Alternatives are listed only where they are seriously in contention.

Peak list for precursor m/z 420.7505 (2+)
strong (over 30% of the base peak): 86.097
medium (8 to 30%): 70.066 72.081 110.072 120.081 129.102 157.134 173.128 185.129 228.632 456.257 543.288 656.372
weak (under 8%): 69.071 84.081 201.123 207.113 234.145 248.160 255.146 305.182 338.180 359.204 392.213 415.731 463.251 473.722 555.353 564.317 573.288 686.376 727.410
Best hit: LALSPSPR 0.99
Formula: C37H65N11O11
Theoretical neutral mass: 839.4865 Da
Matched intensity: 70%
Backbone bonds with an ion: 5 of 7
Peak identities: imm L/I (86.097), b2 (185.129), a2 (157.134), y4 (456.257), y6 (656.372), y5 (543.288), internal LS-CO (173.128), imm P (70.066), y4 2+ (228.632), internal LS (201.123), y7 (727.410), y2-NH3 (255.146), y3 (359.204)
Probable second peptide in the scan: VKETDILASASK (3+, m/z 421.24): y2 (234.145), y3 (305.182), y4 (392.213), y5 (463.251), b5 (573.288), b6 (686.376)

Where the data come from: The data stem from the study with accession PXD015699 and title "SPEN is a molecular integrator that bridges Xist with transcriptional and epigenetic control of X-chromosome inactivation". Organism: Mus musculus. Experimental condition: material: nuclear extract; extract: GFP-trap immunoprecipitate. Proteins were digested with trypsin. The spectra come from Q Exactive HF-X, and fragmentation was by HCD.